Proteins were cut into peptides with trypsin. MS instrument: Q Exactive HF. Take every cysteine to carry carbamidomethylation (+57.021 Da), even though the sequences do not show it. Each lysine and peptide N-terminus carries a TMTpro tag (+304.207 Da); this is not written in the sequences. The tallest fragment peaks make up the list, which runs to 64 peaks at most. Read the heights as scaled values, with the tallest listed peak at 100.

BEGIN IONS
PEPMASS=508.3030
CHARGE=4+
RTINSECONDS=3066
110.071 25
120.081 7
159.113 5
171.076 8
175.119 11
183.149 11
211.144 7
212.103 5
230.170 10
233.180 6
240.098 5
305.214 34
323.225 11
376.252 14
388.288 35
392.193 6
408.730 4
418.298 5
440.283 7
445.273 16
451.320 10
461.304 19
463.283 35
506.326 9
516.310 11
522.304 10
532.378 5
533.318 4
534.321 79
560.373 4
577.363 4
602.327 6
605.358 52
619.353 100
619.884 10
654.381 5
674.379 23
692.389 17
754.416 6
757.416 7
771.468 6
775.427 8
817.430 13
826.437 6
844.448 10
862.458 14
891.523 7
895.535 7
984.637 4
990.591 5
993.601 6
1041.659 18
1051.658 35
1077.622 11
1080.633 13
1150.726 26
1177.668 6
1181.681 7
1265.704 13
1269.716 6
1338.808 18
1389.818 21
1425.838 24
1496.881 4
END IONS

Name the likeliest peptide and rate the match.
ASAASTSVKPIFSR - confident, 99%

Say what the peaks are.
m/z 619.35: y5
m/z 534.32: b3
m/z 605.36: b4
m/z 1051.66: y6
m/z 463.28: b2
m/z 305.21: intact tag
m/z 1150.73: y7
m/z 1425.84: y10
m/z 674.38: b5-H2O
m/z 1338.81: y9
m/z 692.39: b5
m/z 445.27: b2-H2O
m/z 862.46: b7-H2O
m/z 376.25: b1
m/z 183.15: int PI-CO
m/z 516.31: b3-H2O
m/z 175.12: y1
m/z 522.30: y4
m/z 506.33: a3
m/z 775.43: b6-H2O
m/z 120.08: F immonium
m/z 211.14: int PI
m/z 392.19: y3-NH3
m/z 602.33: y5-NH3
m/z 532.38: int VK
m/z 1496.88: y11
m/z 577.36: a4